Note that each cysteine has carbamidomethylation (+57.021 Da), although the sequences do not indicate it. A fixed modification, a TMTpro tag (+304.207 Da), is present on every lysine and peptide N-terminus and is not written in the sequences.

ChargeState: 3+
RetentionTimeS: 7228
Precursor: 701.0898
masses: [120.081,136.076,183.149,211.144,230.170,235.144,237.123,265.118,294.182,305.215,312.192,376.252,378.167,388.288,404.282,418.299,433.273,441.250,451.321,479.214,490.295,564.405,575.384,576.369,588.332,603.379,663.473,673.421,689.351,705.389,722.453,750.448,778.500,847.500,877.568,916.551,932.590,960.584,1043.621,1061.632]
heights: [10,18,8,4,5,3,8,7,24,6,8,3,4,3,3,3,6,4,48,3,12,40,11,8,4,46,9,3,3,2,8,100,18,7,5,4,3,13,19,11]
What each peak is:
y1	451.321
y2	564.405
y3	663.473
y4	778.500
y5	877.568
b1	433.273
b2	490.295
b3	603.379
b4	750.448
b5	847.500
b6	960.584
b7	1061.632
b7-H2O	1043.621
a3	575.384
a4	722.453
a6	932.590
int PI-CO	183.149
int PI	211.144
int TY-CO	237.123
int TY	265.118
int PIT-H2O	294.182
int PIT	312.192
int YVD	378.167
int TYVD	479.214
int PITYVD	689.351
Imm-F	120.081
Imm-Y	136.076
tag ion	305.215
Best candidate: QGIFPITYVDVLK - near certain, 99%
Molecular formula: C88[13C]14H163N17[15N]4O25
Precursor error: -0.2 ppm
Share of listed intensity explained: 91%
Bonds covered: 12 of 12
Organism: Mus musculus
Order not shown by the fragments: none

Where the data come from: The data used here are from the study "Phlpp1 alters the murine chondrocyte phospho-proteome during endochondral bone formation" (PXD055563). The specimen is from Mus musculus. Sample conditions: material: chondrocytes; extract: total protein (unenriched); fraction: 07. Digestion protease: trypsin. Analysis was carried out on Orbitrap Fusion Lumos.